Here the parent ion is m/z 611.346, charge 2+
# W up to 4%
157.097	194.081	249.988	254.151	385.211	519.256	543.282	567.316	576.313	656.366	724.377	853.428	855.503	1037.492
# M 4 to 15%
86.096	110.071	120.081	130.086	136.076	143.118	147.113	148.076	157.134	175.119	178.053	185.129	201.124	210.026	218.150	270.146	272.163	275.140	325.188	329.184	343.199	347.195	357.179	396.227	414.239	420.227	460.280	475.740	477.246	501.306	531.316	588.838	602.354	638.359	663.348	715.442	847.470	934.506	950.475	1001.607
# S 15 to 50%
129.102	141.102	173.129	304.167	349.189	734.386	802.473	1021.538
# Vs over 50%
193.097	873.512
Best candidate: [+57.0215]-YKASIAALEAK, probability 90%
PTMs: carbamidomethylation on the N-terminus; Monoisotopic mass: 1220.6765 Da; Intensity explained: 62%; Backbone bonds with an ion: 10 of 10; Source protein: Myosin-9 (Myh9, Q8VDD5); Residues: 1805-1815; Neutral mass: 1220.677 Da; Order not fixed by the main ion series: none
Peak labels: imm L/I 86.096 | y1-H2O 129.102 | y1-NH3 130.086 | imm Y 136.076 | y1 147.113 | IA-CO internal 157.134 | IA internal 185.129 | a1 193.097 | y2-NH3 201.124 | y2 218.150 | ASI-H2O internal 254.151 | ASI internal 272.163 | y3-H2O 329.184 | ASIA internal 343.199 | y3 347.195 | b2 349.189 | AALE internal 385.211 | b3 420.227 | y4 460.280 | y10 2+ 501.306 | y5 531.316 | y6 602.354 | y7 715.442 | y8 802.473 | y9-H2O 855.503 | y9 873.512 | y10 1001.607

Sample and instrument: The sample was taken from Mus musculus. Digestion enzyme: trypsin. Instrument = Orbitrap Eclipse; fragmentation = HCD.